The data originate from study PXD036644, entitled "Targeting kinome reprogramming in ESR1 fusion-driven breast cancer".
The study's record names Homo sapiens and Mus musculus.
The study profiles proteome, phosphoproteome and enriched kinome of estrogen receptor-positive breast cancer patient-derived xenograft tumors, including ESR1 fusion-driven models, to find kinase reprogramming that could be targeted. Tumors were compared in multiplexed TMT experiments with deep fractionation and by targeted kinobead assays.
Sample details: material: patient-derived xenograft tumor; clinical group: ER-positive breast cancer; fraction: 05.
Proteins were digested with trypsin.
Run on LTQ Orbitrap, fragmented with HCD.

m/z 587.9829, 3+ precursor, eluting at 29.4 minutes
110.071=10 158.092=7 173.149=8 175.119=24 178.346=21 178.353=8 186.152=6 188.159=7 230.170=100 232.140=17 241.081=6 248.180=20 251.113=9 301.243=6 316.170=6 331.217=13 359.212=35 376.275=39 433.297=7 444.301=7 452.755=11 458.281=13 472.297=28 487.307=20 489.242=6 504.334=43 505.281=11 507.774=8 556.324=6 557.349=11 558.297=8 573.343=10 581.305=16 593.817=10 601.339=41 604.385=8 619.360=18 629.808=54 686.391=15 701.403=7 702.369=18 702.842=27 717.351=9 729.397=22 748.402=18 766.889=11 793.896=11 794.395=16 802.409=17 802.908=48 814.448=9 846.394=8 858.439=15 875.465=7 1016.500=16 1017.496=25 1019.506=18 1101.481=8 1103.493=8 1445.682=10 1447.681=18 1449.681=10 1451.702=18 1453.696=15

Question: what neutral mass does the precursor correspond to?
Neutral mass: 1760.927 Da; formula: (m/z − 1.00728) × 3.

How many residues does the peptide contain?
It contains 10 residues.

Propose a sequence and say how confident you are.
(+229.16)-ELEQEREDQK(+229.16)
Match confidence: near certain, 99%
Alternative assignments: n/a

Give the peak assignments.
376.275 -> y1 | 504.334 -> y2 | 619.360 -> y3 | 748.402 -> y4 | 452.755 -> y5 2+ | 581.305 -> y7 2+ | 702.369 -> y9 2+ | 359.212 -> b1 | 472.297 -> b2 | 601.339 -> b3 | 729.397 -> b4 | 858.439 -> b5 | 507.774 -> b6 2+ | 629.808 -> b8 2+ | 487.307 -> y2-NH3 | 331.217 -> a1 | 444.301 -> a2 | 573.343 -> a3 | 701.403 -> a4 | 230.170 -> cleaved tag
Likely co-fragmented peptide: (+229.16)-VEVEQEGR, charge 2, m/z 587.81; its peaks: 175.119 -> y1 | 232.140 -> y2 | 458.281 -> b2 | 489.242 -> y4 | 557.349 -> b3 | 686.391 -> b4 | 717.351 -> y6 | 814.448 -> b5 | 846.394 -> y7